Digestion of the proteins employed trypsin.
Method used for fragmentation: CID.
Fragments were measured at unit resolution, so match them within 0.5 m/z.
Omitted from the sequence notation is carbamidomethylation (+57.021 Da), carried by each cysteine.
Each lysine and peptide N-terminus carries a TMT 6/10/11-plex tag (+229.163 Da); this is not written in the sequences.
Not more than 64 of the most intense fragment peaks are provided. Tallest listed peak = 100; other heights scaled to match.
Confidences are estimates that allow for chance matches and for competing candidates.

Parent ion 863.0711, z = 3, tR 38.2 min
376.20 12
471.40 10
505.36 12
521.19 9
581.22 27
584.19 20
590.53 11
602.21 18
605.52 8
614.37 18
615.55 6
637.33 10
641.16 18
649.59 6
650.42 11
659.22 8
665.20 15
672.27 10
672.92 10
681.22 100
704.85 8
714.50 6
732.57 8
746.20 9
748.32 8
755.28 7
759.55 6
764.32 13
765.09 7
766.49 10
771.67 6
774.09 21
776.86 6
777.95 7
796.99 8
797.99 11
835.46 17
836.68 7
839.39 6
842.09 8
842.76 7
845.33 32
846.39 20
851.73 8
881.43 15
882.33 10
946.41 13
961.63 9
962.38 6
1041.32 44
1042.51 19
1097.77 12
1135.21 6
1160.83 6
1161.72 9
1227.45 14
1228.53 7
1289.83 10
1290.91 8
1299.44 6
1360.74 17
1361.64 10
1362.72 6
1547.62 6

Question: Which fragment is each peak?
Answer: {"y1": 376.20, "y2": 505.36, "y3": 665.20, "y4": 766.49, "y5": 881.43, "y6": 1041.32, "y6(2+)": 521.19, "y7": 1227.45, "y7(2+)": 614.37, "y8(2+)": 649.59, "y10(2+)": 764.32, "b6": 946.41, "b8": 1161.72, "b8(2+)": 581.22, "b10": 1360.74, "b10(2+)": 681.22, "b11(2+)": 774.09, "y4-H2O": 748.32, "y9-H2O(2+)": 704.85, "y10-H2O(2+)": 755.28, "b12-H2O(2+)": 845.33, "y5 13C": 882.33, "y7 13C": 1228.53, "b10 13C": 1361.64}

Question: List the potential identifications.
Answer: SICLDQNTQAWCDTCEK, probability 0.99